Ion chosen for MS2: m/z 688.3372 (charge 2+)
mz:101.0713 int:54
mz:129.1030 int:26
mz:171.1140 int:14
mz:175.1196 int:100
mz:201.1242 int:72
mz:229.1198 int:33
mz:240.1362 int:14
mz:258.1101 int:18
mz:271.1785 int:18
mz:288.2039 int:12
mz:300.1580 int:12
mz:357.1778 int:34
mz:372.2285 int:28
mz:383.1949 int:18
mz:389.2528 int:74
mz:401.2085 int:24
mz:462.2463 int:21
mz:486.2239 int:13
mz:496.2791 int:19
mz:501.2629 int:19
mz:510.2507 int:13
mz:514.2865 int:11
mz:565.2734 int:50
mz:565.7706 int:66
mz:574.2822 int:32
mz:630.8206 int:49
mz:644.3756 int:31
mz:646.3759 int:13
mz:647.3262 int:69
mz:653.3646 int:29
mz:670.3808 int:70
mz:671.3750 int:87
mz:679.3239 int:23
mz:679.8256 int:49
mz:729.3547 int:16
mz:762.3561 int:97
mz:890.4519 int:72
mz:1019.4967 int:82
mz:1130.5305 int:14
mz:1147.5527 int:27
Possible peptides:
- DLQEKDGQWTR: probable
- DIQEKDGQWTR: outside chance
The sequence fits with Ile and with Leu.
Precursor error: +5.1 ppm
Explained intensity: 66%
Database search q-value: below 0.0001
Protein match: 5-oxopent-3-ene-1,2,5-tricarboxylate decarboxylase (hpcE, Q6M0X4)
Residues: 95-105
Explained peaks for the first candidate:
101.0713	imm. Q
175.1196	y1+
201.1242	a2+
229.1198	b2+
258.1101	internal-QE
357.1778	b3+
462.2463	y3+
486.2239	b4+
510.2507	y8++
565.2734	y9-H2O++
565.7706	y9-NH3++
574.2822	y9++
630.8206	y10++
647.3262	y5+
679.3239	p-H2O++
679.8256	p-NH3++
729.3547	b6+
762.3561	y6+
890.4519	y7+
1019.4967	y8+
1130.5305	y9-NH3+
1147.5527	y9+

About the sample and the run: The study's record names Nitratidesulfovibrio vulgaris str. Hildenborough and Methanococcus maripaludis S2. Recorded for this sample: material: whole cells; medium: CCMA medium, anaerobic, 37 °C; time: stationary phase. The protein sample was treated with trypsin for digestion. How were the spectra acquired? On Orbitrap Exploris 480, using HCD.